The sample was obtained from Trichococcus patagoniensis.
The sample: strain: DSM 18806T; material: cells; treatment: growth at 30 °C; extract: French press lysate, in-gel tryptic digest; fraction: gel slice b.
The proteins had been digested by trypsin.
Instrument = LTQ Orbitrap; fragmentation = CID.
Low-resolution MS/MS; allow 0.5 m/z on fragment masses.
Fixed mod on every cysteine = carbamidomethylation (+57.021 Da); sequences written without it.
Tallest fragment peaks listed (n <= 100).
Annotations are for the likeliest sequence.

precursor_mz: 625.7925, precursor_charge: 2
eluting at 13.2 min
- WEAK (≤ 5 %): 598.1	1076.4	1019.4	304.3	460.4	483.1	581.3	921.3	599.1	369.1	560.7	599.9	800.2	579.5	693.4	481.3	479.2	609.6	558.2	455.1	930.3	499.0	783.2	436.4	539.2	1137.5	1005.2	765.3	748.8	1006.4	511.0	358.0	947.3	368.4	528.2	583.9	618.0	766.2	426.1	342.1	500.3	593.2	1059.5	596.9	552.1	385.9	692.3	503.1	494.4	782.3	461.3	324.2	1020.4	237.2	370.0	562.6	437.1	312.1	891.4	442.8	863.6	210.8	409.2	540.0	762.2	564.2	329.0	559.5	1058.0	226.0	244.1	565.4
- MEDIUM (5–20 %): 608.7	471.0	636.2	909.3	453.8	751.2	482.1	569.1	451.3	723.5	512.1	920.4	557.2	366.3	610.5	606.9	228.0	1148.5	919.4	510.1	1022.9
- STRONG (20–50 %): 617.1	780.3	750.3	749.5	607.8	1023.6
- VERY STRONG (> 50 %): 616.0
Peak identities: 304.3 is y2 +ER | 451.3 is y3 +F | 636.2 is y5 +GQ | 723.5 is y6 +S | 780.3 is y7 +G | 909.3 is y8 +E | 1023.6 is y9 +N | 1137.5 is y10 +N | 569.1 is y10(2+) | 228.0 is b2 +IN | 342.1 is b3 +N | 471.0 is b4 +E | 528.2 is b5 +G | 800.2 is b8 +SGQ | 947.3 is b9 +F | 1076.4 is b10 +E | 598.1 is b6-NH3 | 782.3 is b8-H2O | 783.2 is b8-NH3 | 930.3 is b9-NH3 | 1059.5 is b10-NH3
What it could be:
1) INNEGSGQFER	99%
Modifications: none | Matched intensity: 26% | Backbone bonds with an ion: 9 of 10 | Source protein: Iron-regulated ABC transporter membrane component SufB (C8U37_11210, A0A2T5IIW4) | Protein's organism: Trichococcus patagoniensis | Observed mass: 1249.570 Da